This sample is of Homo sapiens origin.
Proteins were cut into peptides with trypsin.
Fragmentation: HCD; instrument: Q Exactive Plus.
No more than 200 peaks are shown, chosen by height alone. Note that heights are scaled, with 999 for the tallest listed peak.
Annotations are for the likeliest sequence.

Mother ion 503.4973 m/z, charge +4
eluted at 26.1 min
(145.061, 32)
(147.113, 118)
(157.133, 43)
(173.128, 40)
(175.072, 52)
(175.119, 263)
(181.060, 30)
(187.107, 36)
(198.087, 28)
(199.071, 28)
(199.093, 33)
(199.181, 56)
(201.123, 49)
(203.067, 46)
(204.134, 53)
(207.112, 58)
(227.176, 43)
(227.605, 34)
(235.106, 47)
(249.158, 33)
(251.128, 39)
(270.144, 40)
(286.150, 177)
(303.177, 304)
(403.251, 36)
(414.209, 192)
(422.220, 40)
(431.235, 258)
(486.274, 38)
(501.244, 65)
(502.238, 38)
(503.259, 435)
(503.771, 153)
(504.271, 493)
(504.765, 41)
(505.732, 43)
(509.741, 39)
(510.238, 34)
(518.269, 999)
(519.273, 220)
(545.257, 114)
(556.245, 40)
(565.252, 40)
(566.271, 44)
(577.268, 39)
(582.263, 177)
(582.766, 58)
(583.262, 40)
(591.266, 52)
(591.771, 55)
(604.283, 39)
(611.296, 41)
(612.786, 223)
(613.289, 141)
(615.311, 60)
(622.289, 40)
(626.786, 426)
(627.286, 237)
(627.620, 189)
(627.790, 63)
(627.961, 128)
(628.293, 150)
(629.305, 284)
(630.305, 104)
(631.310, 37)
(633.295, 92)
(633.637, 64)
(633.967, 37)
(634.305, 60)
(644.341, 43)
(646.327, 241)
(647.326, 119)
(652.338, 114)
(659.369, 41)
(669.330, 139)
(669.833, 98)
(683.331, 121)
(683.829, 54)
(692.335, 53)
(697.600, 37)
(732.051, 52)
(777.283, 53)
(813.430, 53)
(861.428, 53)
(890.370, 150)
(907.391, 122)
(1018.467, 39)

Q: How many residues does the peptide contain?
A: It contains 16 residues.

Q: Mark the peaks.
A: 175.119 [y1 +R]; 303.177 [y2 +Q]; 431.235 [y3 +Q]; 518.269 [y4 +S]; 646.327 [y5 +Q]; 604.283 [y14^3]; 633.295 [y15^3 +S]; 201.123 [b2 +IS]; 615.311 [b5 +REE]; 890.370 [b7 +C[Carbamidomethyl]D]; 1018.467 [b8 +K]; 509.741 [b8^2]; 591.266 [b9^2 +Y]; 626.786 [b10^2 +A]; 683.331 [b11^2 +L]; 286.150 [y2-NH3]; 414.209 [y3-NH3]; 501.244 [y4-NH3]; 251.128 [y4-NH3^2]; 629.305 [y5-NH3]; 813.430 [y7-NH3]; 582.263 [b9-H2O^2]; 173.128 [a2]; 207.112 [internal YA-CO]; 235.106 [internal YA]; 510.238 [b8^2+i]; 519.273 [y4+i]; 582.766 [b9-H2O^2+i]; 591.771 [b9^2+i]; 627.286 [b10^2+i]; 627.790 [b10^2+2i]; 630.305 [y5-NH3+i]; 631.310 [y5-NH3+2i]; 647.326 [y5+i]; 683.829 [b11^2+i]

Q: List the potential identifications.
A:
  ISREEC[Carbamidomethyl]DKYALQSQQR, very high, 99%